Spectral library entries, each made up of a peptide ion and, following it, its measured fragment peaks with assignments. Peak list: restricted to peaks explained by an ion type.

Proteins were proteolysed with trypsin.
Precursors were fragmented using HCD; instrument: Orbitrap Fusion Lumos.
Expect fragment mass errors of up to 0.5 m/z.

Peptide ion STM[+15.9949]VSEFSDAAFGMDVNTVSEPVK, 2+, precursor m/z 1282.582
(336.14 23) [b_3]; (343.25 83) [y_3];
(435.12 36) [b_4]; (522.26 37) [b_5];
(559.37 79) [y_5]; (633.31 27) [b_6-18];
(759.54 71) [y_7]; (798.39 29) [b_7];
(867.41 41) [b_8-18]; (883.89 23) [y_17^2];
(954.50 27) [y_9-18]; (957.51 25) [y_18^2];
(972.81 47) [y_9]; (1043.52 26) [a_10];
(1087.59 44) [y_10]; (1088.62 24) [y_10 M+1];
(1124.31 29) [b_11-18]; (1275.60 63) [y_12];
(1276.60 49) [y_12 M+1]; (1422.87 100) [y_13];
(1423.91 74) [y_13 M+1]; (1493.72 46) [y_14];
(1494.84 31) [y_14 M+1]; (1564.88 40) [y_15];
(1679.85 53) [y_16]; (1680.96 42) [y_16 M+1];
(1766.91 84) [y_17]; (1913.88 33) [y_18]
P(correct): 0.99